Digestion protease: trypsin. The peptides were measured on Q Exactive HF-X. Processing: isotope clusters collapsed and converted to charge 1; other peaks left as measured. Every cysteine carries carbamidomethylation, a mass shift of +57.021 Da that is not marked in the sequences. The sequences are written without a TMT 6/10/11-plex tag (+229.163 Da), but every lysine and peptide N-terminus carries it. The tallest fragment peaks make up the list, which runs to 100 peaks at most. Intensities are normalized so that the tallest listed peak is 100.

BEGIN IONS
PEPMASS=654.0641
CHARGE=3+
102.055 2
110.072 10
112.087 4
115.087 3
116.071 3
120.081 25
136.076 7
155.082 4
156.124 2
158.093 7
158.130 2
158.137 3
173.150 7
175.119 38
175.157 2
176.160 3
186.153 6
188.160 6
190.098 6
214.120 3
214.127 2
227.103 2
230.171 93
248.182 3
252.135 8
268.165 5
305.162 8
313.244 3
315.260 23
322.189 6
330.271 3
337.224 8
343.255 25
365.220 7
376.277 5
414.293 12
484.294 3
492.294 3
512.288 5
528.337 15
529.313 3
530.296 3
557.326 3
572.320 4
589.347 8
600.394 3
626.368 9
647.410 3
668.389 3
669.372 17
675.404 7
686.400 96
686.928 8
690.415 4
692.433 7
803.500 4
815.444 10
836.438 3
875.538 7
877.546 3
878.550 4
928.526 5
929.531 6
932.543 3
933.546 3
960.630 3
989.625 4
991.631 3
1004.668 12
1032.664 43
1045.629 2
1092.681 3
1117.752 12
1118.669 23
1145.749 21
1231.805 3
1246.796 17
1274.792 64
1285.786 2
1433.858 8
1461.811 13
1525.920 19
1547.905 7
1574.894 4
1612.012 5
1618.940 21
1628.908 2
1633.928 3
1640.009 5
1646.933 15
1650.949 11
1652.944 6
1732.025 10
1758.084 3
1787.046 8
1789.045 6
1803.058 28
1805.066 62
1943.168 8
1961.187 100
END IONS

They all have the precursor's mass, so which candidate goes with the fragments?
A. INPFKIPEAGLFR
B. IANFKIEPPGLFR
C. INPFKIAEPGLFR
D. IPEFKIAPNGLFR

B fits best.

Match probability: 0.99
Fragment assignments: {"Imm-E": 102.055, "Imm-R-NH3": 112.087, "Imm-F": 120.081, "y1-NH3": 158.093, "y1": 175.119, "intact tag": 230.171, "int(PPG)": 252.135, "int(PGL)": 268.165, "y2-NH3": 305.162, "a1": 315.260, "y2": 322.189, "b1": 343.255, "int(PPGL)": 365.220, "b2": 414.293, "y4": 492.294, "int(PPGLF)": 512.288, "b3": 528.337, "y5-NH3": 572.320, "y5": 589.347, "int(KIE)": 600.394, "a4": 647.410, "y6-NH3": 669.372, "b4": 675.404, "y6": 686.400, "int(ANFK)": 690.415, "y7": 815.444, "y8": 928.526, "a5": 1004.668, "b5": 1032.664, "a6": 1117.752, "b6": 1145.749, "a7": 1246.796, "b7": 1274.792, "y9": 1285.786, "b10": 1525.920}